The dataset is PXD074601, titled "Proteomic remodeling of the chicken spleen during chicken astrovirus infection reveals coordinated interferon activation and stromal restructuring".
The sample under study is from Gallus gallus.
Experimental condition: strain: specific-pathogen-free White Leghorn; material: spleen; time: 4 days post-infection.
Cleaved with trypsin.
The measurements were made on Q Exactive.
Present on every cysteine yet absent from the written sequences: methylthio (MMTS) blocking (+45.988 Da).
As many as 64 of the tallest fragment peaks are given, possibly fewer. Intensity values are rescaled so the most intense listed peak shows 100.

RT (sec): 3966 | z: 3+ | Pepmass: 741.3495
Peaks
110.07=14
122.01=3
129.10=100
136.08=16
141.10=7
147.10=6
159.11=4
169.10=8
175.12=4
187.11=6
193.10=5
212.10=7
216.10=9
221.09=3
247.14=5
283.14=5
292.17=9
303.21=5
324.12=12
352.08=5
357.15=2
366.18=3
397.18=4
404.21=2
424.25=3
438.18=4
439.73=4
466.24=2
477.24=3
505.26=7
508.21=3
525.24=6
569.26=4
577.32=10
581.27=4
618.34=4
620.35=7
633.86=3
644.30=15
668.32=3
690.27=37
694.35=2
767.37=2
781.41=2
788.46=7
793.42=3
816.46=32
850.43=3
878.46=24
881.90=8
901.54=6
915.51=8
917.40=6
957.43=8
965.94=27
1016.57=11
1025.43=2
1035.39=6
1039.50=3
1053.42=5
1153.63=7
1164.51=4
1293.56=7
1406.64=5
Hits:
1. YKPANNQIECHPYLTQEK | very high, 99%
Molecular formula: C97H148N26O30S2; Monoisotopic mass: 2221.0296 Da; Protein: aldose reductase (AKR1E2, A0A8V0YRQ9); Position in protein: 178-195; Species: Gallus gallus; Observed mass: 2221.027 Da; Residues whose order the peaks leave open: Y1-K2, P3-A4, N5-Q7, C10-H11, Q16-K18
Matched peaks: y1-H2O 129.10; y16^2 965.94; y7 878.46; Imm-Y 136.08; y16^3 644.30; Imm-H 110.07; b2 292.17; y16-NH3^2 957.43; y14^2 881.90; y4 505.26; y10 1293.56; internal-PANNQ 525.24; internal-PAN 283.14; y11 1406.64; y5 618.34; y9 1164.51; internal-PANN 397.18; y7^2 439.73; y6 781.41; internal-NNQ 357.15; y3 404.21